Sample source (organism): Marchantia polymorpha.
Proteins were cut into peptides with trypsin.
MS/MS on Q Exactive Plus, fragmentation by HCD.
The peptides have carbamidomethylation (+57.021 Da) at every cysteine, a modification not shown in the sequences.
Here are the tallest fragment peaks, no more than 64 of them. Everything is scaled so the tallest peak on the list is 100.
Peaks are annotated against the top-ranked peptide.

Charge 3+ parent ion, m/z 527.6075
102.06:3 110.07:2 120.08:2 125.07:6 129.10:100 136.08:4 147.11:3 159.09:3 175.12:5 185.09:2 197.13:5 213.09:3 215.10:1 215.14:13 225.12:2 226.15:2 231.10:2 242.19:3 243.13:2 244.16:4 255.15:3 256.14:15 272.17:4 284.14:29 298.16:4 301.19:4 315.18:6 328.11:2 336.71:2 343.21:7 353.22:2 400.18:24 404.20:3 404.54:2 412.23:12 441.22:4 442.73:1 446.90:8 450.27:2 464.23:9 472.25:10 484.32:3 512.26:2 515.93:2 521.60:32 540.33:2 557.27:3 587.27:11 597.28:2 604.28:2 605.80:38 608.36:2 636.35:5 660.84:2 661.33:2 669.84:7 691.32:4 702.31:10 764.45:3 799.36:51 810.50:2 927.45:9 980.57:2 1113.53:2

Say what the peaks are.
175.12 is y1+, 272.17 is y2+, 343.21 is y3+, 472.25 is y4+, 587.27 is y5+, 702.31 is y6+, 799.36 is y7+, 400.18 is y7++, 927.45 is y8+, 464.23 is y8++, 1113.53 is y9+, 557.27 is y9++, 605.80 is y10++, 404.20 is y10+++, 669.84 is y11++, 446.90 is y11+++, 243.13 is b2+, 255.15 is y2-NH3+, 597.28 is y10-NH3++, 660.84 is y11-H2O++, 661.33 is y11-NH3++, 225.12 is b2-H2O+, 353.22 is b3-H2O+, 450.27 is b4-H2O+, 636.35 is b5-H2O+, 764.45 is b6-H2O+, 102.06 is a1+, 215.14 is a2+, 521.60 is precursor-H2O+++, 185.09 is int. PD-CO, 213.09 is int. PD, 226.15 is int. KP, 242.19 is int. LK, 256.14 is int. PW-CO, 284.14 is int. PW, 315.18 is int. WK, 328.11 is int. PDD, 412.23 is int. KPW, 540.33 is int. KPWK, 159.09 is immonium W

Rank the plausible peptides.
{"ELKPWKPDDEAPR": "secure"}